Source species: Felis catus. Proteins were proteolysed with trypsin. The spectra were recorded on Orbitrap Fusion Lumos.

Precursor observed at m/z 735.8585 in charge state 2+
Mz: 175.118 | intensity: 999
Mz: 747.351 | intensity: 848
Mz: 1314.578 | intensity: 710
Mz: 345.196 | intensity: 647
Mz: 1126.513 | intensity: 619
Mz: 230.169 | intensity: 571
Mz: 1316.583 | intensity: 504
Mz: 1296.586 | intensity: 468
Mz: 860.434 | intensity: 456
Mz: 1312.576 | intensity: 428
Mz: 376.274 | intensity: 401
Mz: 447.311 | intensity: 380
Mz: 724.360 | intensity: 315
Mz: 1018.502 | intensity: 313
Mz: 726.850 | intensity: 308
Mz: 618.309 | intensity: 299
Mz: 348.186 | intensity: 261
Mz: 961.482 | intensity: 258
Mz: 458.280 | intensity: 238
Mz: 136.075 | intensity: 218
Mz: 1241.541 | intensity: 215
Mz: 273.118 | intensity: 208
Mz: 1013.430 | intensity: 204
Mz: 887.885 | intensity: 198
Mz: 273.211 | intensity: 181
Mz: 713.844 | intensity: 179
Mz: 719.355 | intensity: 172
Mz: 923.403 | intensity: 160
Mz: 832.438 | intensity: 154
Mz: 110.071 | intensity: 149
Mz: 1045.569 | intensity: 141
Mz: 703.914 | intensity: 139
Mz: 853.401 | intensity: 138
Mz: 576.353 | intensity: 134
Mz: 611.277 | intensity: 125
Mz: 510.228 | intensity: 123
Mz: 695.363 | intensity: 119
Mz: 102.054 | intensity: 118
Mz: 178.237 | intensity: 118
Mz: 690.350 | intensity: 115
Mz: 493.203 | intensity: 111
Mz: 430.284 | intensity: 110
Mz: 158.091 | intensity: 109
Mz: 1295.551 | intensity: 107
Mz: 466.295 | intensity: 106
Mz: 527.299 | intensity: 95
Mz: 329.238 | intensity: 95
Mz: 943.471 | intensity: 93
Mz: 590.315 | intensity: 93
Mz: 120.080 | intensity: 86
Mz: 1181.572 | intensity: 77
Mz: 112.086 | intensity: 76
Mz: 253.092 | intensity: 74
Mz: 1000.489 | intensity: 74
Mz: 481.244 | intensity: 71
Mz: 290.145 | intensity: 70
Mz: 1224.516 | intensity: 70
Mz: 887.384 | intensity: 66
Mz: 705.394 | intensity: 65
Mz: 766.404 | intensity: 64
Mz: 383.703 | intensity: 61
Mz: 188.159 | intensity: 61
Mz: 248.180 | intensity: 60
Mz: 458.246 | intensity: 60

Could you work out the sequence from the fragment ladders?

Precursor (2+) at m/z 735.8585: neutral mass 1469.702 Da.

y ladder as read from the C-terminus, with water plus a proton (19.018) as the base:
y1 175.118: +156.100 = R
y2 290.145: +115.027 = D
y4 510.228: +220.083 = tentatively G + Y, order unknown
y5 611.277: +101.049 = T
y6 724.360: +113.083 = L/I
y7 853.401: +129.041 = E
y8 1013.430: +160.029 = C(+57.02)
y9 1126.513: +113.083 = L/I
Going from the last y ion to the whole peptide (MH+): 344.20 = D with the terminal +229.16

Stepping through the b ions from the N-terminus, beginning from a proton (1.007):
b1 345.196: +344.189 = D with the terminal +229.16
b2 458.280: +113.084 = L/I
b3 618.309: +160.029 = C(+57.02)
b4 747.351: +129.042 = E
b5 860.434: +113.083 = L/I
b6 961.482: +101.048 = T
b7 1018.502: +57.020 = G
b8 1181.572: +163.070 = Y
b9 1296.586: +115.014 = D
Last b ion to whole peptide (MH+, less water): 156.11 = R

We match the spectrum to [TMT6plex]-DLC[Carbamidomethyl]ELTGYDR, calculated mass 1469.702 Da. Caveat: nothing in these steps tells L from I.

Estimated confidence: 0.99
Ions assigned:
| m/z | ion |
|---|---|
| 102.054 | immonium E |
| 112.086 | immonium R-NH3 |
| 136.075 | immonium Y |
| 158.091 | y1-NH3 |
| 175.118 | y1 |
| 230.169 | tag ion |
| 273.118 | y2-NH3 |
| 290.145 | y2 |
| 345.196 | b1 |
| 430.284 | a2 |
| 458.280 | b2 |
| 493.203 | y4-NH3 |
| 510.228 | y4 |
| 590.315 | a3 |
| 611.277 | y5 |
| 618.309 | b3 |
| 719.355 | a4 |
| 724.360 | y6 |
| 726.850 | precursor-H2O++ |
| 747.351 | b4 |
| 832.438 | a5 |
| 853.401 | y7 |
| 860.434 | b5 |
| 943.471 | b6-H2O |
| 961.482 | b6 |
| 1000.489 | b7-H2O |
| 1013.430 | y8 |
| 1018.502 | b7 |
| 1126.513 | y9 |
| 1181.572 | b8 |
| 1296.586 | b9 |